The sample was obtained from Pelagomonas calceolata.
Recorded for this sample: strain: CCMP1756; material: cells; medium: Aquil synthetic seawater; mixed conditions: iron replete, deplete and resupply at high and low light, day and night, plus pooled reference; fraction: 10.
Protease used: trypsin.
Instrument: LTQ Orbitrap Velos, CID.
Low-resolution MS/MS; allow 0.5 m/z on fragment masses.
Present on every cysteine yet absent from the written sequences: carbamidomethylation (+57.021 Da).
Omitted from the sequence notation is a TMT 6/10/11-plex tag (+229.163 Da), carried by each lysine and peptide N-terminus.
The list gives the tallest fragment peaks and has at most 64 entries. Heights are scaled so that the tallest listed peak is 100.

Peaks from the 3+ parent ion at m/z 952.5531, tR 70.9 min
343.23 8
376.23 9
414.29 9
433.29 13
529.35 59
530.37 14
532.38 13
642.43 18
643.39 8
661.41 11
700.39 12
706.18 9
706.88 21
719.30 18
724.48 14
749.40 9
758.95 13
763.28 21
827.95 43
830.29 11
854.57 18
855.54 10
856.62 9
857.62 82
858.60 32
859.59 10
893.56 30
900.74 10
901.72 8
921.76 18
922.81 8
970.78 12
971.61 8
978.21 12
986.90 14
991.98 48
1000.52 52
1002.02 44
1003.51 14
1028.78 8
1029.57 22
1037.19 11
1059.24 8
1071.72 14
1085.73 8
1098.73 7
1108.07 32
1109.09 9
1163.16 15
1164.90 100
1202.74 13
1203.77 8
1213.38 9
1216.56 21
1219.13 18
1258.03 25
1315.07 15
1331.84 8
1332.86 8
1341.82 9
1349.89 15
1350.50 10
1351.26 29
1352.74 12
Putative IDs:
1. LADLPDEAKIEMTLPVEVGK - 99%
Mods: only the fixed ones
Formula: C120[13C]12H222N25[15N]3O38S
Calculated mass: 2854.6334 Da
Bonds covered: 15 of 19
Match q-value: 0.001
Protein: EF-hand domain-containing protein (PCAL00307_LOCUS4892, A0A7S3ZPK7)
Position in protein: 118-137
Measured neutral mass: 2854.637 Da
Matched peaks: y6 at 857.62, b3 at 529.35, b14(2+) at 1000.52, y14(2+) at 1002.02, b11(2+) at 827.95, y16(2+) at 1108.07, y6 isotope at 858.60, b10(2+) at 763.28, b4 at 642.43, b6 at 854.57, b3 isotope at 530.37, y8 at 1071.72, y9 at 1202.74, y3 at 532.38, y2 at 433.29, y7 at 970.78, y4 at 661.41, b6 isotope at 855.54, y1 at 376.23, b2 at 414.29, y7 isotope at 971.61, y15(2+) at 1059.24, y10 isotope at 1332.86, b1 at 343.23, y9 isotope at 1203.77, y10 at 1331.84